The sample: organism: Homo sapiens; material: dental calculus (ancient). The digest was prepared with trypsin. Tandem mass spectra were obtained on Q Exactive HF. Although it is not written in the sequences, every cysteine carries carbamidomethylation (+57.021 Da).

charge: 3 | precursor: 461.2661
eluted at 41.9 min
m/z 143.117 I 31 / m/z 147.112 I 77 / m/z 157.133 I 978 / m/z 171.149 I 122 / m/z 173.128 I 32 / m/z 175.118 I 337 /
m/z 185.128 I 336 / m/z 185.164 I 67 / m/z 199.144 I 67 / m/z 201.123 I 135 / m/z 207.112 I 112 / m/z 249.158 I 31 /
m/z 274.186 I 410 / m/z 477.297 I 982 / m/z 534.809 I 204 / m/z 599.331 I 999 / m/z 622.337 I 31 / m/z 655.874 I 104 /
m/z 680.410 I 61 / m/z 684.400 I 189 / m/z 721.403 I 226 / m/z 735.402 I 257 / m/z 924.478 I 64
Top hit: ALEN[Deamidated]IRPALEVR
Estimated confidence: very high
PTMs: deamidation on N4
Elemental formula: C60H104N18O19
Calculated monoisotopic mass: 1380.7725 Da
Precursor error: +2.9 ppm
Share of listed intensity explained: 78%
Order taken from the database: I5-R6, P7-E10
Labelled peaks:
175.118 → y1
274.186 → y2
684.400 → y6
477.297 → y8++
534.809 → y9++
599.331 → y10++
655.874 → y11++
185.128 → b2
157.133 → a2